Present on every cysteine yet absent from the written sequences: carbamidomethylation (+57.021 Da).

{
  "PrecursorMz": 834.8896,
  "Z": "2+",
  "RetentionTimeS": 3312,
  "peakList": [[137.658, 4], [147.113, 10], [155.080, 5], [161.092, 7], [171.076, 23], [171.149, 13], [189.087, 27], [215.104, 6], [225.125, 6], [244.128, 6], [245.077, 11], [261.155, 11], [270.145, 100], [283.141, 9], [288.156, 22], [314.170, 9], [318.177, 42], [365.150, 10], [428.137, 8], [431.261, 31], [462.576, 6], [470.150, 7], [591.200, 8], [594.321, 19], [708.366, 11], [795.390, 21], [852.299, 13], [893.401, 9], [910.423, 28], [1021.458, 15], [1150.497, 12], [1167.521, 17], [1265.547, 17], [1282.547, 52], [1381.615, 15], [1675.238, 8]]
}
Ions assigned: 147.113 -> y1 +K; 261.155 -> y2 +N; 318.177 -> y3 +G; 431.261 -> y4 +L; 594.321 -> y5 +Y; 708.366 -> y6 +N; 795.390 -> y7 +S; 910.423 -> y8 +D; 1167.521 -> y10 +EQ; 1282.547 -> y11 +D; 1381.615 -> y12 +V; 189.087 -> b2 +ST; 288.156 -> b3 +V; 244.128 -> y2-NH3; 893.401 -> y8-NH3; 1021.458 -> y9-NH3; 1150.497 -> y10-NH3; 171.076 -> b2-H2O; 270.145 -> b3-H2O; 161.092 -> a2; 215.104 -> int(VD); 245.077 -> int(DE); 314.170 -> int(VVD)
Match: STVVDEQDSNYLGNK (firm)
Modified residues: none
Elemental formula: C69H109N19O29
Precursor error: +0.5 ppm
Explained intensity: 81%
Cleavages seen: 12 of 14
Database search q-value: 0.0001
Neutral mass: 1667.765 Da
Stretches of unproven order: S1-T2, E6-Q7

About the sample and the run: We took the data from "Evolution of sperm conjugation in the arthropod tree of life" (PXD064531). Sample details: organism: Cuerna striata; material: spermatostyles (pooled from several males); extract: SDS-PAGE gel slice, in-gel tryptic digest; fraction: gel slice 3. Cleavage enzyme: trypsin. MS/MS acquired on Orbitrap Fusion Lumos.